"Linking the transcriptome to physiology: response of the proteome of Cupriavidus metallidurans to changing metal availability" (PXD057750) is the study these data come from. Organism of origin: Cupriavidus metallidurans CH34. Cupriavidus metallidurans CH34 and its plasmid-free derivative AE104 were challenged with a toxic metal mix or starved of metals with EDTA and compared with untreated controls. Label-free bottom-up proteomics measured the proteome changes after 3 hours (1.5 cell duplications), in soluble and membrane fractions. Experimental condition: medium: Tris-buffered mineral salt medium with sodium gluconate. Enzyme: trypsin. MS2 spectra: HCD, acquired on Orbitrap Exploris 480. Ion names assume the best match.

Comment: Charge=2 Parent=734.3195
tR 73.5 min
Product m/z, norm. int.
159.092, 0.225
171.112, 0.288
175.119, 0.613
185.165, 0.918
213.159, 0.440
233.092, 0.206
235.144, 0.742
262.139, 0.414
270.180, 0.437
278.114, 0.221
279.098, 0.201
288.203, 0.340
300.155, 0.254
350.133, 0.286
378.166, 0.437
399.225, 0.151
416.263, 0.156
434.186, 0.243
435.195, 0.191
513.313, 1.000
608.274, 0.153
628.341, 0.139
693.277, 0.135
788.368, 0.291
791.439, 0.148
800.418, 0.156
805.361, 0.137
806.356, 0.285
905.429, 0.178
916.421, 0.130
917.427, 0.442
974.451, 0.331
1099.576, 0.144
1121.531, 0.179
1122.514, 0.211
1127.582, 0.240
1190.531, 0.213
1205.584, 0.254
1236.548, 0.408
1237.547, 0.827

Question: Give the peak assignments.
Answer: 175.119 = y1, 416.263 = y4, 513.313 = y5, 628.341 = y6, 788.368 = y7, 974.451 = y8, 1190.531 = y10, 278.114 = b2, 159.092 = W immonium

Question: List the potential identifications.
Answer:
1. YNSEWC(cam)DPLGAR (0.99)

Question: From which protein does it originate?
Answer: Tyrosine--tRNA ligase (tyrS, Q1LRC3), residues 139 to 150.